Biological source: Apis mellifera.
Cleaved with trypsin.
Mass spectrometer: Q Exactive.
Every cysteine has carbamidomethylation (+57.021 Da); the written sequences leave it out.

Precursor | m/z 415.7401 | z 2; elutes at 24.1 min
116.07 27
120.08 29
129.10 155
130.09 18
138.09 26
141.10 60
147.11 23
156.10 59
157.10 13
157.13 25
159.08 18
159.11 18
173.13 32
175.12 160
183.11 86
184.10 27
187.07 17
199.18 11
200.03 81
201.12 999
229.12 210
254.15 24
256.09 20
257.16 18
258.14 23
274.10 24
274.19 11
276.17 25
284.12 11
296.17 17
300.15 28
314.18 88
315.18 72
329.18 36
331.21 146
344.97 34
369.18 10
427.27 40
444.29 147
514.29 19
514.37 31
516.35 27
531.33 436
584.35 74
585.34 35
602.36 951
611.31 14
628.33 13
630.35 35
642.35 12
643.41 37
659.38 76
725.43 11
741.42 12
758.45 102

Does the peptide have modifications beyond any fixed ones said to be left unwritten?
No, nothing to report.

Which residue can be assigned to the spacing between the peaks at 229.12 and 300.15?
Gap 71.03: alanine (A), residue mass 71.04.

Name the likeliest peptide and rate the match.
DLASIGVR
Match confidence: 99%
Lower-ranked matches: none

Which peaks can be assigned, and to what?
175.12 [y1+], 274.19 [y2+], 331.21 [y3+], 444.29 [y4+], 531.33 [y5+], 602.36 [y6+], 229.12 [b2+], 300.15 [b3+], 257.16 [y2-NH3+], 314.18 [y3-NH3+], 427.27 [y4-NH3+], 514.29 [y5-NH3+], 584.35 [y6-H2O+], 369.18 [b4-H2O+], 201.12 [a2+], 129.10 [int GV-CO], 157.10 [int GV], 159.08 [int AS], 258.14 [int SIG], 329.18 [int ASIG]

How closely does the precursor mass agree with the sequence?
-0.1 ppm, based on a calculated m/z of 415.7402.